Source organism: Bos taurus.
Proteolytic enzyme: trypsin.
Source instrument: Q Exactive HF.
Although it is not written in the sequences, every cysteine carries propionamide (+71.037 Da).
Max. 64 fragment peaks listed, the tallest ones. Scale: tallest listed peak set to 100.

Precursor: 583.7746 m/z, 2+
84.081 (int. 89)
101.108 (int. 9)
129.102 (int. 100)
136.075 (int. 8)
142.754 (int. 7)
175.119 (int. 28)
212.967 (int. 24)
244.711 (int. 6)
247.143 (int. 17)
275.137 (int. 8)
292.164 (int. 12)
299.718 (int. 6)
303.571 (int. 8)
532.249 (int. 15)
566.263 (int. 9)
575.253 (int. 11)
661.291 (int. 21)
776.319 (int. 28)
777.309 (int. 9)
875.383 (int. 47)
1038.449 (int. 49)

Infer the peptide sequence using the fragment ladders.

The precursor, m/z 583.7746 with charge state 2+, has neutral mass 1165.535 Da.

y-ion ladder, read starting at the C-terminus, from H2O plus a proton (19.018):
y1 175.119: +156.101 = R
y 532.249: +357.130 = residues not identified by this step
y 661.291: +129.042 = E
y 776.319: +115.028 = D
y 875.383: +99.064 = V
y 1038.449: +163.066 = Y
From the last y ion to the intact peptide (MH+): 128.09 = K

Sequence with mass gaps: KYVDE[357.130]R.

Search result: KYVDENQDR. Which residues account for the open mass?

Gap 357.130 -> NQD (357.128)
Total: 1165.536 Da calculated, 1165.535 Da from the precursor.

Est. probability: 99%
Labelled peaks:
ion	m/z
immonium K-NH3	84.08
a1+	101.11
immonium Y	136.08
y1+	175.12
b2-NH3+	275.14
b2+	292.16
y4+	532.25
y5+	661.29
y6+	776.32
y7+	875.38
y8+	1038.45